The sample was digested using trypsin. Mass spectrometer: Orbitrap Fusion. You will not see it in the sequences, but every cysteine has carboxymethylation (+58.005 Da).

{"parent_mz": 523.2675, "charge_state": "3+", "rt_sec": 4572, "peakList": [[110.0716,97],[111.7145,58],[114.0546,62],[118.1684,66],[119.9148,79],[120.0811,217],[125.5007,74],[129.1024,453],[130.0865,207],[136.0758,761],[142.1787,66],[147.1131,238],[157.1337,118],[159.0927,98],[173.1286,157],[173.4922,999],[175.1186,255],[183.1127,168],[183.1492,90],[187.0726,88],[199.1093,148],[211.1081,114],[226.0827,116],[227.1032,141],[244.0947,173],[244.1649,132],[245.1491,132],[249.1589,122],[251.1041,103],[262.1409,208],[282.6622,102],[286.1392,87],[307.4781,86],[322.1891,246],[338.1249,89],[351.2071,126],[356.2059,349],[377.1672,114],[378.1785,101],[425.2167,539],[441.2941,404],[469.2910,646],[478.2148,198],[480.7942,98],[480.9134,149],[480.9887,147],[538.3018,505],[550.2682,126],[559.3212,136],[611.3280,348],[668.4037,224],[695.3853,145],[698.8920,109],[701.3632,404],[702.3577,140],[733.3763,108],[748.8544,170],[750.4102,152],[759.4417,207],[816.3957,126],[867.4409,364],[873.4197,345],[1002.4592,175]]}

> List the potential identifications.
#1 RAQIPEGDYLSYR (0.99)

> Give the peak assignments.
Y immonium at 136.0758, y1 at 175.1186, b3 at 356.2059, y3 at 425.2167, a4 at 441.2941, b4 at 469.2910, y4 at 538.3018, y9^2+ at 550.2682, b6 at 695.3853, y5 at 701.3632, y6 at 816.3957, b8 at 867.4409, y7 at 873.4197, y8 at 1002.4592

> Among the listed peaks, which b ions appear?
b3, b4, b6 and b8.

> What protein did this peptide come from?
Erbin (ERBIN, Q96RT1), residues 1096 to 1108.

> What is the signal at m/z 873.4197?
The peak at m/z 873.4197 is assigned to y7, which represents the last 7 residues (GDYLSYR), charge 1+.